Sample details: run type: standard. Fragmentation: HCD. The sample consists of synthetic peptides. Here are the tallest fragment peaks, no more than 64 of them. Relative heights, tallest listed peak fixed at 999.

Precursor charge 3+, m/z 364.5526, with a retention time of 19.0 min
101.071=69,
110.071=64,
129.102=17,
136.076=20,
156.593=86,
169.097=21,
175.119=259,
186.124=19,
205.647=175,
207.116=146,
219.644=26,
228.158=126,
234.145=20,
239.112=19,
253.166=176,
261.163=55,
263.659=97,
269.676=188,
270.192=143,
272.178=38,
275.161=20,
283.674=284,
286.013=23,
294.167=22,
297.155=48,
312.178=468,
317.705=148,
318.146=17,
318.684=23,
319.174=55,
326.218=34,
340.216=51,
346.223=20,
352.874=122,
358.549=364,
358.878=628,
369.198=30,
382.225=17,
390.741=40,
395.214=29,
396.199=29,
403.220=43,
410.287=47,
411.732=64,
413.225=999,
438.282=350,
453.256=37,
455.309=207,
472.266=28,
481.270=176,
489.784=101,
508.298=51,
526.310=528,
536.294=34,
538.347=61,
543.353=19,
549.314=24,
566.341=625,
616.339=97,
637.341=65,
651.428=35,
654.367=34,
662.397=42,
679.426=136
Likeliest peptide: IRPAQLTHR, 99%
PTMs: none | Formula: C47H82N18O12 | Matched intensity: 82% | Measured neutral mass: 1090.636 Da | Stretches of unproven order: P3-A4
Assignments: 175.119 y1, 312.178 y2, 156.593 y2++, 413.225 y3, 207.116 y3++, 526.310 y4, 263.659 y4++, 654.367 y5, 411.732 y7++, 489.784 y8++, 270.192 b2, 438.282 b4, 219.644 b4++, 566.341 b5, 283.674 b5++, 679.426 b6, 340.216 b6++, 390.741 b7++, 294.167 y2-H2O, 395.214 y3-H2O, 396.199 y3-NH3, 508.298 y4-H2O, 637.341 y5-NH3, 318.684 y5-H2O++, 319.174 y5-NH3++, 403.220 y7-NH3++, 481.270 y8-NH3++, 253.166 b2-NH3, 549.314 b5-NH3, 275.161 b5-NH3++, 662.397 b6-NH3, 382.225 b7-NH3++, 410.287 a4, 538.347 a5, 651.428 a6, 358.549 parent-H2O+++, 358.878 parent-NH3+++, 169.097 int. PA, 239.112 int. TH, 297.155 int. PAQ, 453.256 int. RPAQ, 101.071 immonium Q, 110.071 immonium H